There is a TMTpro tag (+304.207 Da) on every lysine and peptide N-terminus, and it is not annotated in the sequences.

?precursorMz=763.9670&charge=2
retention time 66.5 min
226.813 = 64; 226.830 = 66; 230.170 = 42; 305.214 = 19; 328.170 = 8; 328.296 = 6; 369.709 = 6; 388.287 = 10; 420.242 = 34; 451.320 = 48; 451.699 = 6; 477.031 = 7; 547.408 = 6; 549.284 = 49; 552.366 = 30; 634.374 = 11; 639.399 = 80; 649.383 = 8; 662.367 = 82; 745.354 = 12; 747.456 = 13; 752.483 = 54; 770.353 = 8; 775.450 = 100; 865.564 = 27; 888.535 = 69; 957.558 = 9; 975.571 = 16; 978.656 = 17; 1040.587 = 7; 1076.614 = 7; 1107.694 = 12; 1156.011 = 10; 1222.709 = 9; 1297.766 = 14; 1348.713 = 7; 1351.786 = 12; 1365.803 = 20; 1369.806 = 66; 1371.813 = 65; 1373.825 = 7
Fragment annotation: b4 (775.450), b3 (662.367), y3 (639.399), b5 (888.535), y4 (752.483), b2 (549.284), y1 (451.320), b1 (420.242), y2 (552.366), y5 (865.564), intact tag (305.214), y6 (978.656), b6 (975.571), a4 (747.456), y7 (1107.694), a3 (634.374), b6-H2O (957.558), b7 (1076.614)
What it could be: {"DELIISTK": 0.99}
Modified residues: only the fixed ones; Formula: C56[13C]14H121N11[15N]4O21; Mass error: -1.2 ppm

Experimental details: Enzymatic digestion was performed using trypsin. Instrument used: Orbitrap Fusion Lumos.